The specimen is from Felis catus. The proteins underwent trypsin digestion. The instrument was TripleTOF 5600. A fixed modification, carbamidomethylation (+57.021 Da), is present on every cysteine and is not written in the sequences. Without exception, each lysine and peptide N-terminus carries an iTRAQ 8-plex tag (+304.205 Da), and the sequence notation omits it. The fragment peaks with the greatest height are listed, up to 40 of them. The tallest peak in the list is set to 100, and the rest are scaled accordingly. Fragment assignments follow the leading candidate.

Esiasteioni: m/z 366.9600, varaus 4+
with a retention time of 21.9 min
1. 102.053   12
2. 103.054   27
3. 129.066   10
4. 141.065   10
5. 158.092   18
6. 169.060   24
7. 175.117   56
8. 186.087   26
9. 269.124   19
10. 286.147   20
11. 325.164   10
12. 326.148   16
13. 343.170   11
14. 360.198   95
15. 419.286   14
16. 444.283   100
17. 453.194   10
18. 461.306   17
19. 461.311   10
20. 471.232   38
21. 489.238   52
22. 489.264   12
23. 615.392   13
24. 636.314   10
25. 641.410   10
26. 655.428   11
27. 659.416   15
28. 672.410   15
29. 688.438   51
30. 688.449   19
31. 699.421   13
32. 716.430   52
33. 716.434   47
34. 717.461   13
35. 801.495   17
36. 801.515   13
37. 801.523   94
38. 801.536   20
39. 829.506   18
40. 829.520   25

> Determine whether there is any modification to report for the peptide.
None to report.

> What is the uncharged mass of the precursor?
Applying (m/z − 1.00728) × 4 yields 1463.811 Da.

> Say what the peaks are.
[(175.117, "y1"), (360.198, "y3"), (489.238, "y4"), (636.314, "y5"), (461.311, "b1"), (659.416, "b3"), (716.434, "b4"), (829.520, "b5"), (158.092, "y1-NH3"), (286.147, "y2-NH3"), (343.170, "y3-NH3"), (471.232, "y4-H2O"), (641.410, "b3-H2O"), (699.421, "b4-NH3"), (688.438, "a4"), (801.523, "a5"), (102.053, "imm. E")]

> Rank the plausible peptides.
1) RPTGLFEGQR: confident, 99%

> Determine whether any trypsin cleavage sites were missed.
Zero missed sites.

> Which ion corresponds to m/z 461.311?
That peak, m/z 461.311, is b1: the first residue (R), charge 1+.

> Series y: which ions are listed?
y1, y3, y4 and y5.